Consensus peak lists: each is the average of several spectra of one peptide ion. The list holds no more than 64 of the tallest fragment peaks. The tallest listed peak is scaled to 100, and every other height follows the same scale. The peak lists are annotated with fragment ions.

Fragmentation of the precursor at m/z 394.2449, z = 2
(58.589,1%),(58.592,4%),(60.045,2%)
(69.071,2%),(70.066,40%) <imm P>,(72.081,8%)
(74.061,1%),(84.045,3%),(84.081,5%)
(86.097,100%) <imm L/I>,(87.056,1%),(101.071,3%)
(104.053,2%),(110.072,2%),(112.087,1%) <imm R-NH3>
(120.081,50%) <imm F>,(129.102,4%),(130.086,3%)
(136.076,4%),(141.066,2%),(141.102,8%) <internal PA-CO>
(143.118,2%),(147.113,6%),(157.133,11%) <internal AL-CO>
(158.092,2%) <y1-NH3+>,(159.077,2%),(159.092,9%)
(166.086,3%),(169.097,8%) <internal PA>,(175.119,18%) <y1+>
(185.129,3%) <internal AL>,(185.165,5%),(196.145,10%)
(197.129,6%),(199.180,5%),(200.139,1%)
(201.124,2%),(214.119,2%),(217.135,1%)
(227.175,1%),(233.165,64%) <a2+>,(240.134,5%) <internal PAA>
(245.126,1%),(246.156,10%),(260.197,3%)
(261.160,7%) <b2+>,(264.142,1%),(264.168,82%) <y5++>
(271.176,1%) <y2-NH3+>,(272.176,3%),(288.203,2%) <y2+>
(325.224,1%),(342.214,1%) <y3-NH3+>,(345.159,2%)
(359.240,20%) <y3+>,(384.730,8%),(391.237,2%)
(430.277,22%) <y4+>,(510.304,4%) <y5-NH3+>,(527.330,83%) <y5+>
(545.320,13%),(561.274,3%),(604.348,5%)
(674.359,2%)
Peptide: FIPAALR (99%)
Mods: none
Molecular formula: C38H62N10O8
Explained intensity: 78%
Bond coverage: 5 of 6
Protein: Uncharacterized protein YgfM (ygfM, P64557)
Taxon: Escherichia coli

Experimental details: The sample material stems from Escherichia coli. Dissociation method: HCD.